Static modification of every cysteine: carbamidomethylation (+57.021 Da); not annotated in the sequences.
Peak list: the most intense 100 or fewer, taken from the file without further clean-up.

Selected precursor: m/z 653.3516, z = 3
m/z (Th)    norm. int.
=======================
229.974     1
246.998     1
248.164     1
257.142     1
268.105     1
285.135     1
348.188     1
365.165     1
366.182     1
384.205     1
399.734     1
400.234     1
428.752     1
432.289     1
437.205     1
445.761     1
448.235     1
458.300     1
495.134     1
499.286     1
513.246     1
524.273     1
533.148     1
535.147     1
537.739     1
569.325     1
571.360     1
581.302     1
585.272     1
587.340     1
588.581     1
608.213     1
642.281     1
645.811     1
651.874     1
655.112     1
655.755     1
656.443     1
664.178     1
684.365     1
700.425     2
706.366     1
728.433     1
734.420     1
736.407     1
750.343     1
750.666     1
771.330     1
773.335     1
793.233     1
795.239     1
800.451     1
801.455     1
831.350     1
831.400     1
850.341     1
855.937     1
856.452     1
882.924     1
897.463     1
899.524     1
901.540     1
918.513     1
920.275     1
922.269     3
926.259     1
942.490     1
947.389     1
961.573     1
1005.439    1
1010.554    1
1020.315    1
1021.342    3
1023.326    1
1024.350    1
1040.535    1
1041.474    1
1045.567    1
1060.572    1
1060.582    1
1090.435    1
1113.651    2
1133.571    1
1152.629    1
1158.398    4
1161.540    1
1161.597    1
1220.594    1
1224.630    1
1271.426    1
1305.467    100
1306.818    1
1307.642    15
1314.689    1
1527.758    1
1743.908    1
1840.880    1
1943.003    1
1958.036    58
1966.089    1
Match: RLSK(hib)YPSENLHDAITK (0.35)
Peaks accounted for: 248.16 y2, 432.29 y4, 684.37 y6, 1040.54 y9, 1224.63 y11, 571.36 b4, 734.42 b5, 918.51 b7, 524.27 b8^2, 1161.60 b9, 581.30 b9^2, 706.37 b11^2, 855.94 b14^2, 897.46 b15-H2O^2, 1958.04 parent

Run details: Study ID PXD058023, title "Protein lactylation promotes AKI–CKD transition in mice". Sample from Mus musculus. Proteins were subjected to digestion with trypsin. MS/MS acquired on timsTOF Pro. Processing: isotope clusters collapsed and converted to charge 1; other peaks left as measured.